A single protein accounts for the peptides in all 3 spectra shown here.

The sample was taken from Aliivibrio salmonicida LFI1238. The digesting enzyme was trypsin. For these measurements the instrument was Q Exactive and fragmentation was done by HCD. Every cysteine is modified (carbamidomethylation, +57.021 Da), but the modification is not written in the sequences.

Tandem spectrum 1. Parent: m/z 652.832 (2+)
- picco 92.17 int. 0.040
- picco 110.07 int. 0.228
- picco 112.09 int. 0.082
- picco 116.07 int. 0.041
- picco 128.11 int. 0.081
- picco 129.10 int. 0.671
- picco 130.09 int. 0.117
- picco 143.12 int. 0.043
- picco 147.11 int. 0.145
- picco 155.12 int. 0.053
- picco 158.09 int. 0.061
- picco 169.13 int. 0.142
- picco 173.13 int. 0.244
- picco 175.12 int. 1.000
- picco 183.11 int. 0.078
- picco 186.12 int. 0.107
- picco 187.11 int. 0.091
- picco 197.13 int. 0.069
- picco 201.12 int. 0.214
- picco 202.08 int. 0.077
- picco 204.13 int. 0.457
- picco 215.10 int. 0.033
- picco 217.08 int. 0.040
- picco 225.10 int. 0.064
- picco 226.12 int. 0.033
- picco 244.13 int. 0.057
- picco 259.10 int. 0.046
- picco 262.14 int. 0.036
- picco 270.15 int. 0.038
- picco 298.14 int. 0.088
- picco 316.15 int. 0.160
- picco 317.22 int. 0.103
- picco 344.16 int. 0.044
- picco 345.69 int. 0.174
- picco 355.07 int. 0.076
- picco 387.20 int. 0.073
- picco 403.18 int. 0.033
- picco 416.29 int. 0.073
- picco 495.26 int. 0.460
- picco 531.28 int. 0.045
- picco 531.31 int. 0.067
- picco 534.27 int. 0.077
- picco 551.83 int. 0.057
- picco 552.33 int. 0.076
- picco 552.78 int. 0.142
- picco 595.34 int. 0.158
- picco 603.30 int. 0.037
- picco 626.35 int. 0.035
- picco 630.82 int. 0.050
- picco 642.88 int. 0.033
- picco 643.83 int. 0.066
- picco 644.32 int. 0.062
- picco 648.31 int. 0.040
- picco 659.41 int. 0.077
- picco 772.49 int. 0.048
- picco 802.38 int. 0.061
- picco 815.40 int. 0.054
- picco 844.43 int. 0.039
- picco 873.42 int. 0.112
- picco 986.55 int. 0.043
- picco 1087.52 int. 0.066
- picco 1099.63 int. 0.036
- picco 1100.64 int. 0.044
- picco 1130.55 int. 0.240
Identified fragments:
y1+ +R	175.12
y3+ +PD	387.20
y4+ +F	534.27
y5++ +R	345.69
y8++ +VAE	495.26
y9++ +D	552.78
y10++ +T	603.30
b2+ +VT	201.12
b3+ +D	316.15
b10+	1130.55
y1-NH3+	158.09
y6-NH3+	802.38
y7-NH3+	873.42
y9-NH3+	1087.52
b2-H2O+	183.11
b3-H2O+	298.14
a2+	173.13
p-H2O++	643.83
p-NH3++	644.32
internal DV-CO	187.11
internal DV	215.10
internal TD	217.08
R-NH3 immonium	112.09
Sequence: VTDVAERFPDR
Assignment confidence: 99%
Probable second peptide in the scan: ISSDKIKDVIGK [z=2] - y1+ 147.11, y2+ 204.13, y3+ 317.22, b4+ 403.18, y4+ 416.29, b5+ 531.28, y5+ 531.31, y6+ 659.41, y7+ 772.49, b9+ 986.55, b10+ 1099.63

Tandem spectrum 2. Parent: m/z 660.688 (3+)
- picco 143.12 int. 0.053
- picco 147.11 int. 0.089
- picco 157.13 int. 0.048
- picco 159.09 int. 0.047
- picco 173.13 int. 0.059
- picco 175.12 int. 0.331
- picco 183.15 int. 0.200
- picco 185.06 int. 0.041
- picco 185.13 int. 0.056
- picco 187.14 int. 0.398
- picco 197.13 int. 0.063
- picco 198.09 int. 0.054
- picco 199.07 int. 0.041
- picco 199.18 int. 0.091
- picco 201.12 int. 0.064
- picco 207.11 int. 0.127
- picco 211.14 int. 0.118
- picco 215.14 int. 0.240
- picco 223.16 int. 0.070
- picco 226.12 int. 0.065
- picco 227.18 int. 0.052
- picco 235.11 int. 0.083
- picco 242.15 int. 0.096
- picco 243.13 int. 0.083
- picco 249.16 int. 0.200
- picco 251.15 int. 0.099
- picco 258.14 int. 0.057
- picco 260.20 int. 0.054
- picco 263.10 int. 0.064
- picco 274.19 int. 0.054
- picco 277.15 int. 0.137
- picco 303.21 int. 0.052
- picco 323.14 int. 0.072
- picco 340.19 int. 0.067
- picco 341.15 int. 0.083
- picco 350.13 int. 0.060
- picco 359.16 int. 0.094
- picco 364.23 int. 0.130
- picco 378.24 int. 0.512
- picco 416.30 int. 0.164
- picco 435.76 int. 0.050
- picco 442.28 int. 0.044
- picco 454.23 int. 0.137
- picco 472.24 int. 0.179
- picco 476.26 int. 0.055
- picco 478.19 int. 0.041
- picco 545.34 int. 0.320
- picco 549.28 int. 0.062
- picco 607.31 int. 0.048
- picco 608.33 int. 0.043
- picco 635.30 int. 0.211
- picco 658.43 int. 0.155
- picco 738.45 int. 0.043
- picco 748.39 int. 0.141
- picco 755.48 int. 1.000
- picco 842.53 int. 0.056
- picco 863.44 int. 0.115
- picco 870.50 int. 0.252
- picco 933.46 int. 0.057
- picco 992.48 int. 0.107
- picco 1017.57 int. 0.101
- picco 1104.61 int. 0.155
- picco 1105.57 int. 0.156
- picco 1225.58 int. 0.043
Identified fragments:
y1+ +R	175.12
y2+ +K	303.21
y3+ +L	416.30
y4+ +E	545.34
y5+ +I	658.43
y6+ +P	755.48
y6++	378.24
y7+ +D	870.50
y7++	435.76
y8+ +F	1017.57
y9+ +S	1104.61
b3+ +DDK	359.16
b4+ +I	472.24
b5+ +Y	635.30
b6+ +L	748.39
b10+	1225.58
y6-NH3+	738.45
y10-NH3++	608.33
b3-H2O+	341.15
b4-H2O+	454.23
a5+	607.31
internal PI-CO	183.15
internal SF-CO	207.11
internal PI	211.14
internal IE-CO	215.14
internal SF	235.11
internal LQ	242.15
internal IE	243.13
internal IY-CO	249.16
internal FD	263.10
internal IY	277.15
internal PIE	340.19
internal SFD	350.13
internal QSFD	478.19
Sequence: DDKIYLQSFDPIELKR
Assignment confidence: 99%

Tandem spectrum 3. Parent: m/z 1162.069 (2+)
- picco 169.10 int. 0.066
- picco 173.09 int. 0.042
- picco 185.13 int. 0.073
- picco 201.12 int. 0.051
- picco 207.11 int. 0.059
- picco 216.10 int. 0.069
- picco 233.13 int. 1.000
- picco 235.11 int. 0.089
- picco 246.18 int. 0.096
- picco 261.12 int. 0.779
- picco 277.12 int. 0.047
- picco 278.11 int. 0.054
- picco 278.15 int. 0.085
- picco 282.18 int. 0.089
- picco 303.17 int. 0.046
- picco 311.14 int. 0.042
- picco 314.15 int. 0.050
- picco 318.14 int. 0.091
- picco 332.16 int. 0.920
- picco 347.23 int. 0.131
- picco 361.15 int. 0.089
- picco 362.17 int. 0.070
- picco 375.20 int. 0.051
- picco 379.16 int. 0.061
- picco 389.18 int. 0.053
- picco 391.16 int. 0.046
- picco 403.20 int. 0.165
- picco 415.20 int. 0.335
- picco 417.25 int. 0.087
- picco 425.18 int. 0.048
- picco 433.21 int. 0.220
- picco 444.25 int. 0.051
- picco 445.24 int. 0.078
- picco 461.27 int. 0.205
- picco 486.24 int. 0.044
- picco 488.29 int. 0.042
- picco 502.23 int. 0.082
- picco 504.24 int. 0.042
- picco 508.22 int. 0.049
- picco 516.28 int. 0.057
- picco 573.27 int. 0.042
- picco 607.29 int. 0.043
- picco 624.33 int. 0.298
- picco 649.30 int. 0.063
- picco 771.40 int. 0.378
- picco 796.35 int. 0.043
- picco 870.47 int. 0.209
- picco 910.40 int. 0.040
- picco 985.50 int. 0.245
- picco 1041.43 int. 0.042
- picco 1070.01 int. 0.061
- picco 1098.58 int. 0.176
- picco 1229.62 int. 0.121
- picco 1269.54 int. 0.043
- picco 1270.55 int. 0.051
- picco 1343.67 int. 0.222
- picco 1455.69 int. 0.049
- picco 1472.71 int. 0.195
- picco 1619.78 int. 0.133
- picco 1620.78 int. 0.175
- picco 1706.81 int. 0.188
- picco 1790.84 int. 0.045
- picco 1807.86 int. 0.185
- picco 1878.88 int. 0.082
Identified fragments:
y2+ +VK	246.18
y3+ +T	347.23
y4+ +N	461.27
y5+ +Y	624.33
y6+ +F	771.40
y7+ +V	870.47
y8+ +D	985.50
y9+ +L	1098.58
y10+ +M	1229.62
y11+ +N	1343.67
y12+ +E	1472.71
y13+ +F	1619.78
y14+ +S	1706.81
y15+ +T	1807.86
y16+ +A	1878.88
y18++ +PY	1070.01
b2+ +IA	185.13
b3+ +P	282.18
b4+ +Y	445.24
b5+ +A	516.28
y4-NH3+	444.25
y12-NH3+	1455.69
y15-NH3+	1790.84
a4+	417.25
a5+	488.29
internal APY	332.16
internal YNT-H2O	361.15
internal DVF	362.17
internal YNT	379.16
internal FEN	391.16
internal APYA	403.20
internal FYN	425.18
internal PYAT	433.21
y13+ isotope	1620.78
Sequence: IAPYATSFENMLDVFYNTVK
Assignment confidence: 99%

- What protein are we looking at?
  glycerophosphodiester phosphodiesterase (glpQ, B6EMY9).

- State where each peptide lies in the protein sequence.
  VTDVAERFPDR (77-87), DDKIYLQSFDPIELKR (195-210), IAPYATSFENMLDVFYNTVK (314-333).

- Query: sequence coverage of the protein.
  13% of the sequence (47 out of 352 residues).